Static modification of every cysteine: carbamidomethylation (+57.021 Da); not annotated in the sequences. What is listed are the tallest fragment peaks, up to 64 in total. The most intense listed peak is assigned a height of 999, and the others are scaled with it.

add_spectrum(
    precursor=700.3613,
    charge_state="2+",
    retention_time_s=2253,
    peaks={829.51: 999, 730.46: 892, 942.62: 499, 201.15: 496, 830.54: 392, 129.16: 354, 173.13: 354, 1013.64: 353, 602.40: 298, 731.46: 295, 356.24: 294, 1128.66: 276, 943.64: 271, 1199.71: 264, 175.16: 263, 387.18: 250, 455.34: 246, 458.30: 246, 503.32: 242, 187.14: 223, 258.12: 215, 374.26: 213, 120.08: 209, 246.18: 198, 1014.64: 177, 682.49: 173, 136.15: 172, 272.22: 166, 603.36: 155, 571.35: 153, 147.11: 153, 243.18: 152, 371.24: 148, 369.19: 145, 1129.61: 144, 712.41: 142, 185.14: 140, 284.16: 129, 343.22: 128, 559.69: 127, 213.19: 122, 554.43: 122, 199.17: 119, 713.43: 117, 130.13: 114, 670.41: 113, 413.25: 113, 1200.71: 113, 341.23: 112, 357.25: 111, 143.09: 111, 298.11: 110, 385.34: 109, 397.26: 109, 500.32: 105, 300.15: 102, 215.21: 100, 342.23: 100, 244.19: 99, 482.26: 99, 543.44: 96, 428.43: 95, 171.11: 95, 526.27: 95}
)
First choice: AEADALVQVEQAR [confident]
Calculated monoisotopic mass: 1398.7103 Da
Bond coverage: 11 of 12
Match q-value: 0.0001
Annotated peaks:
- y1 +R, 175.16
- y2 +A, 246.18
- y3 +Q, 374.26
- y4 +E, 503.32
- y5 +V, 602.40
- y6 +Q, 730.46
- y7 +V, 829.51
- y8 +L, 942.62
- y9 +A, 1013.64
- y10 +D, 1128.66
- y11 +A, 1199.71
- b2 +AE, 201.15
- b3 +A, 272.22
- b4 +D, 387.18
- b5 +A, 458.30
- b6 +L, 571.35
- b7 +V, 670.41
- y3-H2O, 356.24
- y6-H2O, 712.41
- b4-H2O, 369.19
- a2, 173.13
- y5 isotope, 603.36
- y6 isotope, 731.46
- y7 isotope, 830.54
- y8 isotope, 943.64
- y9 isotope, 1014.64
- y10 isotope, 1129.61
- y11 isotope, 1200.71

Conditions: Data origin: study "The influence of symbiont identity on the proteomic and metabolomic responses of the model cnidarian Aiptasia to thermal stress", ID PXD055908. The sample comes from Exaiptasia diaphana. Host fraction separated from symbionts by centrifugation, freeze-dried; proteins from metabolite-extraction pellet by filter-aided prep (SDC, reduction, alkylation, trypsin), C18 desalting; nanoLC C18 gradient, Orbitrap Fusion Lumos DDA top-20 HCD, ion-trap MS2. Experimental condition: material: host tissue fraction (symbionts removed). Digestion of the proteins employed trypsin. Acquisition: HCD on Orbitrap Fusion Lumos. MS2 resolution: low (0.5 m/z tolerance).